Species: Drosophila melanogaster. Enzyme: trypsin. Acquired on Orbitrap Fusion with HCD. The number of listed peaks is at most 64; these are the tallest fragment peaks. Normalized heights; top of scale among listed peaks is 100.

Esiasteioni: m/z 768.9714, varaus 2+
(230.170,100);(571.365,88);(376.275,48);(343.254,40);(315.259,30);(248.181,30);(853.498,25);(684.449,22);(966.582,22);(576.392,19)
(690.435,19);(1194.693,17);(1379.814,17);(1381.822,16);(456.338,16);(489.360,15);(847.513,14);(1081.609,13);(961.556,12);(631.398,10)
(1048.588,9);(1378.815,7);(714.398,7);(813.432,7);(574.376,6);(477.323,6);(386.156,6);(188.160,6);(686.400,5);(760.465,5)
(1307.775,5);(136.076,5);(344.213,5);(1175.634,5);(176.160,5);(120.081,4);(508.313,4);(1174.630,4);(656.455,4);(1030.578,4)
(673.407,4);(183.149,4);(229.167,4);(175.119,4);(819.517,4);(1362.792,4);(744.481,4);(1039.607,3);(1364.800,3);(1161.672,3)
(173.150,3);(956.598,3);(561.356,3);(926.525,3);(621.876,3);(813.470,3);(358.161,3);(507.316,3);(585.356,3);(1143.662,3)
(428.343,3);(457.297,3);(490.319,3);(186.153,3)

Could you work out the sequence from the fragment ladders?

Precursor at m/z 768.9714 and 2+, hence neutral mass 1535.928 Da.

The y ladder begins at 19.018 (water plus a proton) and is read from the C-terminus:
y1 376.275: +357.257 = K(+229.16)
y2 489.360: +113.085 = L/I
y3 576.392: +87.032 = S
y4 690.435: +114.043 = N
y5 853.498: +163.063 = Y
y6 966.582: +113.084 = L/I
y7 1081.609: +115.027 = D
y8 1194.693: +113.084 = L/I
The whole peptide (MH+) lies 342.24 above the last y ion, matching L/I with the terminal +229.16

Stepping through the b ions from the N-terminus, beginning from a proton (1.007):
b1 343.254: +342.247 = L/I with the terminal +229.16
b2 456.338: +113.084 = L/I
b3 571.365: +115.027 = D
b4 684.449: +113.084 = L/I
b5 847.513: +163.064 = Y
b6 961.556: +114.043 = N
b7 1048.588: +87.032 = S
b8 1161.672: +113.084 = L/I
MH+ minus water minus the last b ion: 357.25 = K(+229.16)

Match = [+229.1629]-ILDIYNSLK[+229.1629], mass (calc.) = 1535.933 Da. The masses do not tell L from I, so that choice is not read from the ladders.

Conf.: confident
Ion assignments: 136.076 immonium Y, 230.170 cleaved tag, 315.259 a1, 343.254 b1, 376.275 y1, 428.343 a2, 456.338 b2, 489.360 y2, 571.365 b3, 576.392 y3, 656.455 a4, 673.407 y4-NH3, 684.449 b4, 690.435 y4, 760.465 prec-NH3(2+), 819.517 a5, 847.513 b5, 853.498 y5, 961.556 b6, 966.582 y6, 1030.578 b7-H2O, 1048.588 b7, 1081.609 y7, 1143.662 b8-H2O, 1161.672 b8, 1194.693 y8